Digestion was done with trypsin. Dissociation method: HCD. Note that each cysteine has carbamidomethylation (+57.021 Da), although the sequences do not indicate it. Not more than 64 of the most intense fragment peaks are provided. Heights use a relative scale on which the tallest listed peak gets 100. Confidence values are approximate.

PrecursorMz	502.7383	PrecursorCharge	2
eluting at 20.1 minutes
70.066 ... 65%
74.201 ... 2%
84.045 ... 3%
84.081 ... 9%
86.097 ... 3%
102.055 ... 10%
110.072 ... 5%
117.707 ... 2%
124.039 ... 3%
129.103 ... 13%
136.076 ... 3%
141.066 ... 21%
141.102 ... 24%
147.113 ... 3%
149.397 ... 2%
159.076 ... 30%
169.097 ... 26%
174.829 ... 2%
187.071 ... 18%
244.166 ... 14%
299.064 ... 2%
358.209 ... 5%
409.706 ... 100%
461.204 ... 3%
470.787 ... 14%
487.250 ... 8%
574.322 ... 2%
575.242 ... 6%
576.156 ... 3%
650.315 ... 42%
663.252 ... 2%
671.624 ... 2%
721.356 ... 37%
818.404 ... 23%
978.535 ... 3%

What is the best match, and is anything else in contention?
GEPAYENPK
Reliability: 99%

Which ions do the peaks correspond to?
147.11 -> y1 | 244.17 -> y2 | 358.21 -> y3 | 487.25 -> y4 | 650.32 -> y5 | 721.36 -> y6 | 818.40 -> y7 | 409.71 -> y7++ | 187.07 -> b2 | 129.10 -> y1-H2O | 159.08 -> a2 | 141.10 -> internal-PA-CO | 169.10 -> internal-PA | 461.20 -> internal-EPAY | 575.24 -> internal-PAYEN | 70.07 -> imm P | 84.05 -> imm E-H2O | 84.08 -> imm K-NH3 | 102.06 -> imm E | 136.08 -> imm Y

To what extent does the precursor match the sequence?
Compared with the calculated m/z (502.7378), the error amounts to +1.0 ppm.